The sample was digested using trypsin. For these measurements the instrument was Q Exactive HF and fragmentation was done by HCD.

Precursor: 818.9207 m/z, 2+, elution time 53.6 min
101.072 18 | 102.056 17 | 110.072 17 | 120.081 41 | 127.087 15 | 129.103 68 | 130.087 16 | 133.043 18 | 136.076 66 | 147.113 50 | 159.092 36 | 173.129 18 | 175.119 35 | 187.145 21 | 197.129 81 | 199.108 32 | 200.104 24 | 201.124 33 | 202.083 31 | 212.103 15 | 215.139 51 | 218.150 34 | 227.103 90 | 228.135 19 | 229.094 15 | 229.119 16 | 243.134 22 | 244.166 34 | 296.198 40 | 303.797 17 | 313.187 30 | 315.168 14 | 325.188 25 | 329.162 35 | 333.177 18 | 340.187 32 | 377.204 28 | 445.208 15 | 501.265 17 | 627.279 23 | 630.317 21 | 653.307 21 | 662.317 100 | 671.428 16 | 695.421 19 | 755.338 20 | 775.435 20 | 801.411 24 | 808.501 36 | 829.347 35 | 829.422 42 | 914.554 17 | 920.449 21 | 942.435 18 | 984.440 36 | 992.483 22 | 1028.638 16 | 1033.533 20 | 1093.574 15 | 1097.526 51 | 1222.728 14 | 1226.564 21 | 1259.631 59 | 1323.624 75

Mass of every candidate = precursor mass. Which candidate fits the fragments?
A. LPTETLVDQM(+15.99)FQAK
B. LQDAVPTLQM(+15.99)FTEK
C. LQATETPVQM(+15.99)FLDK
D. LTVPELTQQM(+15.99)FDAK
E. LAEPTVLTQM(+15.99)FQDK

Option D. Matched b and y ion counts: 2 for A, 2 for B, 2 for C, 11 for D and 1 for E.

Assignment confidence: 0.99
Peaks accounted for: y1 at 147.113 | y2 at 218.150 | y3 at 333.177 | y5 at 627.279 | y6 at 755.338 | y8 at 984.440 | y9 at 1097.526 | y10 at 1226.564 | y11 at 1323.624 | y11^2+ at 662.317 | b2 at 215.139 | y1-18 at 129.103 | y1-17 at 130.087 | y2-17 at 201.124 | y3-18 at 315.168 | y8-64 at 920.449 | y9-64 at 1033.533 | y11-64 at 1259.631 | y11-64^2+ at 630.317 | y11-18^2+ at 653.307 | b2-18 at 197.129 | b3-18 at 296.198 | a2 at 187.145 | internal-PEL at 340.187 | imm(Q) at 101.072 | imm(E) at 102.056 | imm(F) at 120.081